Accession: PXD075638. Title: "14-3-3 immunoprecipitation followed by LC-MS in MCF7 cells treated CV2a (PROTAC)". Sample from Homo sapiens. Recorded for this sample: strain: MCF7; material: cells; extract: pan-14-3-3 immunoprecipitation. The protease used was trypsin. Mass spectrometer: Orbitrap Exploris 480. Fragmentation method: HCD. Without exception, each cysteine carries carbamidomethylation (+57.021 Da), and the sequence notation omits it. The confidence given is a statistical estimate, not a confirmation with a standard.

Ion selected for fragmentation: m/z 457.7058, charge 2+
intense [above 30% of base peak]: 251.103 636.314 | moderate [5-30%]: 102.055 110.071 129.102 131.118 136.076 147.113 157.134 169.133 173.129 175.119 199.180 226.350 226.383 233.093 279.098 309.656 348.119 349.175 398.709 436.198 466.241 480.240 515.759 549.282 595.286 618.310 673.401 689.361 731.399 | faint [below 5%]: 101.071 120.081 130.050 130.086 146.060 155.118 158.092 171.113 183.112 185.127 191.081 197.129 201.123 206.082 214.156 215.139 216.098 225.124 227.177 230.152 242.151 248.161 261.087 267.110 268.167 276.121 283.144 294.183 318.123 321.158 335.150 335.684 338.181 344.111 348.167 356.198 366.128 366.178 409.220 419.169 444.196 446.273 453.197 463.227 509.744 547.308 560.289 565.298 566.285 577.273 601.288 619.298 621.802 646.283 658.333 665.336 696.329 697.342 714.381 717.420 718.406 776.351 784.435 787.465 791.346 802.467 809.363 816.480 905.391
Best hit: DYSLTCR
Posterior probability: 98%
Runners-up: n/a
Molecular formula: C37H59N11O14S
Theoretical neutral mass: 913.3964 Da
Mass error: +0.7 ppm
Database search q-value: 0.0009
Order not fixed by the main ion series: D1-Y2
Explained peaks:
ion	m/z
y1	175.12
y2	335.15
y3	436.20
y4	549.28
y5	636.31
b2	279.10
b3	366.13
y1-NH3	158.09
y2-NH3	318.12
y3-NH3	419.17
y5-H2O	618.31
y5-H2O 2+	309.66
b2-H2O	261.09
b3-H2O	348.12
a2	251.10
int SL-CO	173.13
int SL-H2O	183.11
int LT-H2O	197.13
int SL	201.12
int LT	215.14
imm Y	136.08
Looks chimeric with: HEVPPHVYAVTEGAYR (4+), giving b2 267.11, y2 338.18, b3 366.18, y3 409.22, b4 463.23, y4 466.24, y5 595.29, y6 696.33, b6 697.34